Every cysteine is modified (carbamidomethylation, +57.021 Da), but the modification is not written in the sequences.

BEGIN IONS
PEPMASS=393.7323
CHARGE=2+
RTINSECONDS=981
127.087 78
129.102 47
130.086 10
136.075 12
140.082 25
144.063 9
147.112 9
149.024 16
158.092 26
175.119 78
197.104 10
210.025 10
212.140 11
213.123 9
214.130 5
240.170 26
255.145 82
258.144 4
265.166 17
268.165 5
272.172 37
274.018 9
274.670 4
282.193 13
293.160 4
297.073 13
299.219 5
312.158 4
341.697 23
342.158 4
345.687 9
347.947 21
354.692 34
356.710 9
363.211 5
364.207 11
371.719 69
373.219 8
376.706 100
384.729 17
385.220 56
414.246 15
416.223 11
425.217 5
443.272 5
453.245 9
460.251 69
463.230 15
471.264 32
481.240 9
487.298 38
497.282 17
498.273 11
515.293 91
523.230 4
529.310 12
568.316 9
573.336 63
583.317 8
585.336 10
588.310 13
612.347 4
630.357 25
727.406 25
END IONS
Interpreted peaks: y1-NH3 at 158.092 | y1 at 175.119 | y2-NH3 at 255.145 | int VSA at 258.144 | y2 at 272.172 | precursor-H2O++ at 384.729 | precursor-NH3++ at 385.220 | a5 at 487.298 | b5-H2O at 497.282 | b5 at 515.293 | y5 at 529.310 | b6 at 612.347 | y6 at 630.357
Match: RTVSAPR
Estimated probability: 50%
Competing matches: RGSTLPR (confidence 10%); other (confidence 40%)
Different peptides fit this precursor.
Measured neutral mass: 785.450 Da

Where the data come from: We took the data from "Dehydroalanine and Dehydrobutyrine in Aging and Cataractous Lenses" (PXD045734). Sample source (organism): Homo sapiens. Recorded for this sample: material: lens fiber cells; extract: urea-insoluble fraction. Protease: trypsin. Acquired on Q Exactive with HCD.